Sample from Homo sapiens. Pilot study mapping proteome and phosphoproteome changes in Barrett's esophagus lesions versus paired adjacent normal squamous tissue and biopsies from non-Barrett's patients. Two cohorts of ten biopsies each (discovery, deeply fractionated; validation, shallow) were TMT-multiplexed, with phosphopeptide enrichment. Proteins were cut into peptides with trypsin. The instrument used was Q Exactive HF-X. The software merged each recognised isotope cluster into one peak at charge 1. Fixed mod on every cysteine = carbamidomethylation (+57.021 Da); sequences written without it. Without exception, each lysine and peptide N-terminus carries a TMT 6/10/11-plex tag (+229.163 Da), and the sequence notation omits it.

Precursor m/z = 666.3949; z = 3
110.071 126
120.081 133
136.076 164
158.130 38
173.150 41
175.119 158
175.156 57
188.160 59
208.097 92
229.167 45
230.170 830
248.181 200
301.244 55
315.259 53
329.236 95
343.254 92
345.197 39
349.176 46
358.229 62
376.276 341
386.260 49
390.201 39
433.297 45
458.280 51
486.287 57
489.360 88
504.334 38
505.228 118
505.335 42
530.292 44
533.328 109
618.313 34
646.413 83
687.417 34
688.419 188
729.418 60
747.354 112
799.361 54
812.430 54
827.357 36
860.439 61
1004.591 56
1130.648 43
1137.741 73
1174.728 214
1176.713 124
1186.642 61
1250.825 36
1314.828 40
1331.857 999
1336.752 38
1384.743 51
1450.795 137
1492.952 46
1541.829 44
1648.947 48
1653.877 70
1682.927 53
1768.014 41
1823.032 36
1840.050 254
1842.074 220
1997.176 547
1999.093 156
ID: CDLEIYQLKK
Reliability: probable
Could also be: nothing close
Mods: only the fixed ones | Formula: C82[13C]12H156N17[15N]3O24S | Monoisotopic mass: 1996.1636 Da | Mass error: -0.3 ppm | Matched intensity: 32% | Protein match: Periplakin (PPL, O60437) | Protein positions: 1265-1274 | Species: Homo sapiens | Observed mass: 1996.163 Da
Fragment ions: cleaved tag at 230.17 | prec+ at 1997.18 | y1+ at 376.28 | imm. Y at 136.08 | b2+ at 505.23 | b4+ at 747.35 | y5+ at 1137.74 | b5+ at 860.44 | y8+ at 1492.95 | b1+ at 390.20 | y6+ at 1250.83 | b3+ at 618.31